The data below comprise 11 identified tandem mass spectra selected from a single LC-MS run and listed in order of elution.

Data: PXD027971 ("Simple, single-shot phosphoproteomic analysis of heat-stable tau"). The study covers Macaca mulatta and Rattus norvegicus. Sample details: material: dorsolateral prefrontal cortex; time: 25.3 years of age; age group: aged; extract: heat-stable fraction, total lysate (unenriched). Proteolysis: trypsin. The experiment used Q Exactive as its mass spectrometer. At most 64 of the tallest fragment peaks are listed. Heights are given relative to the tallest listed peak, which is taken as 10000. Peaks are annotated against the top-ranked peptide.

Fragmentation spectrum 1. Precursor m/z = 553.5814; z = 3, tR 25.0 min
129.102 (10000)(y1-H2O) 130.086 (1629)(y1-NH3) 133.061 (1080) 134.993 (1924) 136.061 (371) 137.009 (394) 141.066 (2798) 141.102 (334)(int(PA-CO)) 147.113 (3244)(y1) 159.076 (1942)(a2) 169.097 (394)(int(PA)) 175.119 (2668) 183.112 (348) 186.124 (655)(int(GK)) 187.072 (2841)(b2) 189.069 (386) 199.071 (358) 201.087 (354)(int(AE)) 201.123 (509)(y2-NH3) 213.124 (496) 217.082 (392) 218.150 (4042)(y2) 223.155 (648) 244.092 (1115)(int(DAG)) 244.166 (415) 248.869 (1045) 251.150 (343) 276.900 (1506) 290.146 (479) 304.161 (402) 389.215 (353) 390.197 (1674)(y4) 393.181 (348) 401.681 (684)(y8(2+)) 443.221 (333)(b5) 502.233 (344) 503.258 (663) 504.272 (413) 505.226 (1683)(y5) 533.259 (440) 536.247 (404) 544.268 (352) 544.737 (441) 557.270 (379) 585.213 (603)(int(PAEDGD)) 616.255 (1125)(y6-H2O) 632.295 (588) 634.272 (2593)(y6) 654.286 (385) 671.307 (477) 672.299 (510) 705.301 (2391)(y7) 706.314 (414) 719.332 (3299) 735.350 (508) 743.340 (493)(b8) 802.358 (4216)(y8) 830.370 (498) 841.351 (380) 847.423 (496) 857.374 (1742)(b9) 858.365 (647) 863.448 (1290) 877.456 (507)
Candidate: ADAGKDANNPAEDGDAK
How sure: almost certain, 98%

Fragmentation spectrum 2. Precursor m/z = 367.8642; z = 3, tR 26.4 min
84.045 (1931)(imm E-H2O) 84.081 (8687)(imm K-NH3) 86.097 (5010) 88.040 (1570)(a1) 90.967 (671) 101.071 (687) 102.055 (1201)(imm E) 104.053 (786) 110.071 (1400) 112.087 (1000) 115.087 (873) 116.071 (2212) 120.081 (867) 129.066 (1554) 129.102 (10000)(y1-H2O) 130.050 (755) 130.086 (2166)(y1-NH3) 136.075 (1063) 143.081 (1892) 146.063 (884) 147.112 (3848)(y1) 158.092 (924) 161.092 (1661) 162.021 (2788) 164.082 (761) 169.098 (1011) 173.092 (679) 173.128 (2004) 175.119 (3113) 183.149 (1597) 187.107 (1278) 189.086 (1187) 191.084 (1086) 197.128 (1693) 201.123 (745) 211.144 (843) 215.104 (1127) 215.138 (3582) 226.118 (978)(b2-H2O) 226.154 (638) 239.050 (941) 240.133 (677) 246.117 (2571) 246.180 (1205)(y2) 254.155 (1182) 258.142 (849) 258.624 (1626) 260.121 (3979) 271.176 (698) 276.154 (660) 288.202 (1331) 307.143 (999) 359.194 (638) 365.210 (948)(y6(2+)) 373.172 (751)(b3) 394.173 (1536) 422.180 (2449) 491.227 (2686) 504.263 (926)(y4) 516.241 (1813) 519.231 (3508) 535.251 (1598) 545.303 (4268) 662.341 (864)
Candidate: DKEPKEEVK
How sure: highly likely, 90%

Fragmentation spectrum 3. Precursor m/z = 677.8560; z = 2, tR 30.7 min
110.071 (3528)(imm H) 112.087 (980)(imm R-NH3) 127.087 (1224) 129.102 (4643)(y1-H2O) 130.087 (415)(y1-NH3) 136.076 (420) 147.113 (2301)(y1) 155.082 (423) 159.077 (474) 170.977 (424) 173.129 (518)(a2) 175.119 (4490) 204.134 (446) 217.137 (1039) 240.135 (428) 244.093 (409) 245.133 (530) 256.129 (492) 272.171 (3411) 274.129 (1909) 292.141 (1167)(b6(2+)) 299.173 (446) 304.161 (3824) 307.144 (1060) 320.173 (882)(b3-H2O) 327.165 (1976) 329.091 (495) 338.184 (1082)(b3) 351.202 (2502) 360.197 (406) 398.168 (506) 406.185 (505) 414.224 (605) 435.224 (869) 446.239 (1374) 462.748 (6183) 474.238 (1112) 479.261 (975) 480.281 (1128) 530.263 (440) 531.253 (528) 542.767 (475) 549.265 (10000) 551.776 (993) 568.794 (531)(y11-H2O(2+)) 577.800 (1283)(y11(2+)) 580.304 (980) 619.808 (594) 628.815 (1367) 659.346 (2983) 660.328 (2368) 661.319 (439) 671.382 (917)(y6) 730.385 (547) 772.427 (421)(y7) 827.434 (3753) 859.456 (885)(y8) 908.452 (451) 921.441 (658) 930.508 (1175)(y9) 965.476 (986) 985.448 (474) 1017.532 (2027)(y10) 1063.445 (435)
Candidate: SIHSASTPSSRPK
How sure: almost certain, 99%

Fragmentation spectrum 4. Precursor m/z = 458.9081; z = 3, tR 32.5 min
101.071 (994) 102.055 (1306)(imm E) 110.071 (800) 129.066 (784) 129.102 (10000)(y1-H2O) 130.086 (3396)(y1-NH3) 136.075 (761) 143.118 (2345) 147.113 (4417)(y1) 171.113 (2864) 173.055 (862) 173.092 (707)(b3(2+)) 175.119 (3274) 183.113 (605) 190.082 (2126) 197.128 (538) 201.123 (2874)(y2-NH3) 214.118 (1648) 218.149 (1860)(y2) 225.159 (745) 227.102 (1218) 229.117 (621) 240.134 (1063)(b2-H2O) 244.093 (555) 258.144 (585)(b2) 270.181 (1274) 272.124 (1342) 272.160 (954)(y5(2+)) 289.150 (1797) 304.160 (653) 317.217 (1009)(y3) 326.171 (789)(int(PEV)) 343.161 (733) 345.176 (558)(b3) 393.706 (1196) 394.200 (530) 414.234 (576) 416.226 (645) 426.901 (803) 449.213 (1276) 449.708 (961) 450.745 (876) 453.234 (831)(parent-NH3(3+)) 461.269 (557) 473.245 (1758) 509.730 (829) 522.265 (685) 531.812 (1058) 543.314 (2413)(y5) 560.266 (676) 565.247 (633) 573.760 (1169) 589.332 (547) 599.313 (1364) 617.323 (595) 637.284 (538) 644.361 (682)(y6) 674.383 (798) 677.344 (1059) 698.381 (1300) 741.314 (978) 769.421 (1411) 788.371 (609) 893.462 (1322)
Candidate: KESKEETPEVAK
How sure: almost certain, 99%

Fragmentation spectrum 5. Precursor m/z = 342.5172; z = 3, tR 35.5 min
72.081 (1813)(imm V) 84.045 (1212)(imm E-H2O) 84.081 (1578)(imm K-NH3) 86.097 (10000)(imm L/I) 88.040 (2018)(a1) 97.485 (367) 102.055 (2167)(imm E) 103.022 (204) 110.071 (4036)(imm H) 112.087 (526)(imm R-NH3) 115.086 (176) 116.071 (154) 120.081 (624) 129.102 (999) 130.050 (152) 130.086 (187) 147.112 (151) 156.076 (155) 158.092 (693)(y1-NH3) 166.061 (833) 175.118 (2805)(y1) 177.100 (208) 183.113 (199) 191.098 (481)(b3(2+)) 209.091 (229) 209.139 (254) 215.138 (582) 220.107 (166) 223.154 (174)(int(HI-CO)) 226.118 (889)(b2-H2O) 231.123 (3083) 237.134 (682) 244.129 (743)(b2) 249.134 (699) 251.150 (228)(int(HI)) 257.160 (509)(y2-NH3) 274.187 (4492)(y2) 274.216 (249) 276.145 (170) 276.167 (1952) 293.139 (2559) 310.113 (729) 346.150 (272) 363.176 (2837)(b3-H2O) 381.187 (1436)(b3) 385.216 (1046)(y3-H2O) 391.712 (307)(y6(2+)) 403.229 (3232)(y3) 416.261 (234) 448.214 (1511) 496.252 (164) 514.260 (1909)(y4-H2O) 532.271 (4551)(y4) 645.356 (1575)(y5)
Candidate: DKHIEEVR
How sure: almost certain, 99%

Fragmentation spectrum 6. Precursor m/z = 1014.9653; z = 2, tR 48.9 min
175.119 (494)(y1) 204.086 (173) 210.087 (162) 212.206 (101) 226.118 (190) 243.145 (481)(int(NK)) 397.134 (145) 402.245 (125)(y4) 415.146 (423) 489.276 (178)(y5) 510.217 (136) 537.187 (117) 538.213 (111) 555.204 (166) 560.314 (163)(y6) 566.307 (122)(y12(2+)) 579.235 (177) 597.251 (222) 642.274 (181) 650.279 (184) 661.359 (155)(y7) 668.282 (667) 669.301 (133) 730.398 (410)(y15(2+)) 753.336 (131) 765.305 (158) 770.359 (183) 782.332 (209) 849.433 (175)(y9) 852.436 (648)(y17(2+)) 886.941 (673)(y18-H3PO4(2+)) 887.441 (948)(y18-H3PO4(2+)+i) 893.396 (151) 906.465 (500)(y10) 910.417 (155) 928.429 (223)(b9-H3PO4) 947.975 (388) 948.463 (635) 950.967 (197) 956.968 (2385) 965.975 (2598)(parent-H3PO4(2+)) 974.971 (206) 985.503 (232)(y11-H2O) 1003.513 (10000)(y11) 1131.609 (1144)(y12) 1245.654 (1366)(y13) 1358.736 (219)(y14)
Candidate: ASS(ph)EDTLNKPGSTTASGVAR
How sure: highly likely, 90%
Alternatives: AS(ph)SEDTLNKPGSTTASGVAR (less likely, 5%)
Localization is not certain.

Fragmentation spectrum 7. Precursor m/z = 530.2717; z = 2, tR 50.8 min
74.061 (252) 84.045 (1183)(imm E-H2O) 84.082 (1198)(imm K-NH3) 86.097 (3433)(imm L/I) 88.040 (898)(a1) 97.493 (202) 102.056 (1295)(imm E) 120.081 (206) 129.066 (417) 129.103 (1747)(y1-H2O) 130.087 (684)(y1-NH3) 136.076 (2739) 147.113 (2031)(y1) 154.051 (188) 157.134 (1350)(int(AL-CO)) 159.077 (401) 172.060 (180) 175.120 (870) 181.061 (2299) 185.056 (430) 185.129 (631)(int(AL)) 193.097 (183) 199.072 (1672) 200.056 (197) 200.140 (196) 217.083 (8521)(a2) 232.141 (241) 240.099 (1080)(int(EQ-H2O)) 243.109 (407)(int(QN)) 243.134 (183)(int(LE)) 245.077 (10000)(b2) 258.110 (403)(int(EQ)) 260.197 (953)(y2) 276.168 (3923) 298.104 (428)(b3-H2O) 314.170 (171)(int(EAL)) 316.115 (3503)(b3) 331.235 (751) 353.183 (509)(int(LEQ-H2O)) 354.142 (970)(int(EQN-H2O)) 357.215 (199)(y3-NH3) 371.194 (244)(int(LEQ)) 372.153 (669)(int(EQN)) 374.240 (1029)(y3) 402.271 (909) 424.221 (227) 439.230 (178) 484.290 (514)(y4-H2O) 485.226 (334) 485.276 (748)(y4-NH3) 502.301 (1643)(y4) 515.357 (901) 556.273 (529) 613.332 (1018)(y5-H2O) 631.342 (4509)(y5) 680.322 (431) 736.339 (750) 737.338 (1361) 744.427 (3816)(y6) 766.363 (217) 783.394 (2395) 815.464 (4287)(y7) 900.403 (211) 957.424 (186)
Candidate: DEALEQNIK
How sure: almost certain, 99%

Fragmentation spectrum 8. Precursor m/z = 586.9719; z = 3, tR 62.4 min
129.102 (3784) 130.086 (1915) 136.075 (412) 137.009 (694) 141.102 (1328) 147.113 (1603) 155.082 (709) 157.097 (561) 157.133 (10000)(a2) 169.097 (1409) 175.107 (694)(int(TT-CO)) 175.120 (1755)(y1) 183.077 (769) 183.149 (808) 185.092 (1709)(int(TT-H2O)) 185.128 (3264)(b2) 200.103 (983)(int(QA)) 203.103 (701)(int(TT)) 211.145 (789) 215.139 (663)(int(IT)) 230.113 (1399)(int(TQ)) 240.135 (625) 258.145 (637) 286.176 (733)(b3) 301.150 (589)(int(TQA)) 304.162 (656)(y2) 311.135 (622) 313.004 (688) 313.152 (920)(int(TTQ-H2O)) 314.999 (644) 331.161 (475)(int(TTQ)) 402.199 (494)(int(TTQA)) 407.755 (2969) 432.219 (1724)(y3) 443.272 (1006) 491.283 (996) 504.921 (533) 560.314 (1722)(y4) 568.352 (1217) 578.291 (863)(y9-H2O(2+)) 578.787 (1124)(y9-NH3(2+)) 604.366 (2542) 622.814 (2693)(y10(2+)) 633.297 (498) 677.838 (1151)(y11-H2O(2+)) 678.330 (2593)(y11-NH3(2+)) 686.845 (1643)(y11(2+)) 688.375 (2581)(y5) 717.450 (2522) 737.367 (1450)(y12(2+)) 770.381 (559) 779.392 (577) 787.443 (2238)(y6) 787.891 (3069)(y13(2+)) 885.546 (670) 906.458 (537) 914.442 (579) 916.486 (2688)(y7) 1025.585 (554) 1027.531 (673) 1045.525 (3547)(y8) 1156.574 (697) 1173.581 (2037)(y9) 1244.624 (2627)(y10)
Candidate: AITTQAQEEVQKQER
How sure: almost certain, 99%

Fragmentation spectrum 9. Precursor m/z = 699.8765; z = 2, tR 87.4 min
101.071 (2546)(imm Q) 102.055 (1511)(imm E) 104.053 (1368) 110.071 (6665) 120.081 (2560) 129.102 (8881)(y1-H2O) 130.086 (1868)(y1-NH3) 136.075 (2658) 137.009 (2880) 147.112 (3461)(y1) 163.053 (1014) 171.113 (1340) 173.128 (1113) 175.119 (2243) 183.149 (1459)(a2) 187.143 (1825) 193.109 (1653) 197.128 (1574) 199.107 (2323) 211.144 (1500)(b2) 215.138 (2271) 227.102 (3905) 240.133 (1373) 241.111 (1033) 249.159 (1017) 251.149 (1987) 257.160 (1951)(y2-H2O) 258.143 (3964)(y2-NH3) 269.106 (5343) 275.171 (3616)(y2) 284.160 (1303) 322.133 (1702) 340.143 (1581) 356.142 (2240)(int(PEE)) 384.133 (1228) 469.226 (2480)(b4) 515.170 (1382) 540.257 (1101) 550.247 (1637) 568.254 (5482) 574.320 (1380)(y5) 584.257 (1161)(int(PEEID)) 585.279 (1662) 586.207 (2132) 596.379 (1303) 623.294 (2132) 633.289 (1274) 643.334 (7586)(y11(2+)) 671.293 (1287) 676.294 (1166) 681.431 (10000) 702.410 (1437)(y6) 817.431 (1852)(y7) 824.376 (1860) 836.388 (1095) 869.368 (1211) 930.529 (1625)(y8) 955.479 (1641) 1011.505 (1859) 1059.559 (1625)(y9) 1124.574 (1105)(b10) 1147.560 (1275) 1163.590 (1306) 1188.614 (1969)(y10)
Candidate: IPEEIDKALDQK
How sure: almost certain, 99%

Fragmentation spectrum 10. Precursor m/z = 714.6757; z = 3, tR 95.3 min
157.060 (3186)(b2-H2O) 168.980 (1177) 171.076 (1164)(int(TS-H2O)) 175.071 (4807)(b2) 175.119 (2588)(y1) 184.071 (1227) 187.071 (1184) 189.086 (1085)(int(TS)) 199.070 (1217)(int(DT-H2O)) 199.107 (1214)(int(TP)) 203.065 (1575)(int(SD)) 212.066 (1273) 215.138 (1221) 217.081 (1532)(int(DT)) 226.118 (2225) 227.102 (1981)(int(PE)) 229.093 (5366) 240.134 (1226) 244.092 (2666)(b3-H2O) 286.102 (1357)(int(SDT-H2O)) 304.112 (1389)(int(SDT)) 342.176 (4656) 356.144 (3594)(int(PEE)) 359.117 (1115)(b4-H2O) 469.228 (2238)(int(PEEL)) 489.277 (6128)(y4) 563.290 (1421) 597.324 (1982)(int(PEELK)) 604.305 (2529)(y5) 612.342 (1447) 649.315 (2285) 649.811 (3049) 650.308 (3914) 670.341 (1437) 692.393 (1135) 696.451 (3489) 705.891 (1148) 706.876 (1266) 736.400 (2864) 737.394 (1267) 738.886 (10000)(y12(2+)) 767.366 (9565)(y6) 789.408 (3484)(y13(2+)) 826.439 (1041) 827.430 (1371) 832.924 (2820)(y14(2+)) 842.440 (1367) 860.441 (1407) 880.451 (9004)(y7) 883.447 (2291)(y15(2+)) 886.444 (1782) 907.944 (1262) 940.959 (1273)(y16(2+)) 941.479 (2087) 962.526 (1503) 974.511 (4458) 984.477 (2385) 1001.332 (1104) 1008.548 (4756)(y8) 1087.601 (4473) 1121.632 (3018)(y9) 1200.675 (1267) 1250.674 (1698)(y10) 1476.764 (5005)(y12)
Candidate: SSSDTSTPEELKIYDSNLR
How sure: almost certain, 99%

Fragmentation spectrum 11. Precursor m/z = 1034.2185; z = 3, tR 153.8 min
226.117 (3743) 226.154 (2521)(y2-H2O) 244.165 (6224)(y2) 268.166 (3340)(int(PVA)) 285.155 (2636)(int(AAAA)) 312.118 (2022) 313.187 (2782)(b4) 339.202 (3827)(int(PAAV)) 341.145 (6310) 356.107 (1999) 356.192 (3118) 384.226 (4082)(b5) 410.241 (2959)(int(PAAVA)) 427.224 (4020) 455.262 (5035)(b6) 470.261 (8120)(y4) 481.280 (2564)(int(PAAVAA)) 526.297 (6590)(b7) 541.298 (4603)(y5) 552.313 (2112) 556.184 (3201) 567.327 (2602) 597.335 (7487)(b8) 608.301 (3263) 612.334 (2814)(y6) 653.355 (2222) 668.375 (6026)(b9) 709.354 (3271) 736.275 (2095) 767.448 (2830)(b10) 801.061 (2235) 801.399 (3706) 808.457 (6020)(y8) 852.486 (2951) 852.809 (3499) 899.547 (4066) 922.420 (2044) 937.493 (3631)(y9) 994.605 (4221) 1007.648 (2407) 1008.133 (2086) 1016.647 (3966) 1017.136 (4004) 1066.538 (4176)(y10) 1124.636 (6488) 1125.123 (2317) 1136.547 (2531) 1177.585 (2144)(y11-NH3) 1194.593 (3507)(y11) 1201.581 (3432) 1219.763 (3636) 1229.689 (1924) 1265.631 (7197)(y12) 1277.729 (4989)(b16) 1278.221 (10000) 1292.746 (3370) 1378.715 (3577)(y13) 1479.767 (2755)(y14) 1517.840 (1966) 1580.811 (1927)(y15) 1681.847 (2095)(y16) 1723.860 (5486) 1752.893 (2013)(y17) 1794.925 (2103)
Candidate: AVAAAAAAAVTPAAVAAATTTLAQEEPVAAPEPK
How sure: almost certain, 99%